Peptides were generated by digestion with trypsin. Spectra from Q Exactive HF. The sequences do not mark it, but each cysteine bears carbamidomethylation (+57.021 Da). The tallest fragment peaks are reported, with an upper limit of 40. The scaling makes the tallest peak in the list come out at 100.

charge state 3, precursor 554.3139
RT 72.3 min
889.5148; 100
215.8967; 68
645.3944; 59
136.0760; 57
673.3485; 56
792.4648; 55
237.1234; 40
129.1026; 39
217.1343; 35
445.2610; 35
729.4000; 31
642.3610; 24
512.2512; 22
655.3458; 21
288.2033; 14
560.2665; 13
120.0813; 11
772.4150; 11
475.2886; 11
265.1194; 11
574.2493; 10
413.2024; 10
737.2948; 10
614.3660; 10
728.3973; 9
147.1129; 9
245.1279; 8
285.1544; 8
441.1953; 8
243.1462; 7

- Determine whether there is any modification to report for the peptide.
  None.

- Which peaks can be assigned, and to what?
  147.1129 y1 +K | 475.2886 y4 +NIT | 645.3944 y6 +GL | 792.4648 y7 +F | 889.5148 y8 +P | 445.2610 y8++ | 243.1462 b2 +NK | 237.1234 b4++ +TE | 560.2665 b5 +S | 673.3485 b6 +L | 772.4150 b7 +V | 129.1026 y1-H2O | 655.3458 b6-H2O | 217.1343 int PF-CO | 245.1279 int PF | 285.1544 int GLN | 642.3610 int PFGLNI | 120.0813 immonium F

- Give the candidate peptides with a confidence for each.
  NKTESLVPFGLNITK
Probability correct: 99%

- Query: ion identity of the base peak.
  Assignment for m/z 889.5148: y8, i.e. the last 8 residues (PFGLNITK), charge 1+.

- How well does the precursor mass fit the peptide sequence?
  We calculate m/z 554.3138, so the error is +0.2 ppm.

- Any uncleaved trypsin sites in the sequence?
  1 skipped, after K2.

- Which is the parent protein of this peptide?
  Glycerol-3-phosphate acyltransferase (plsY, P59255), residues 194 to 208.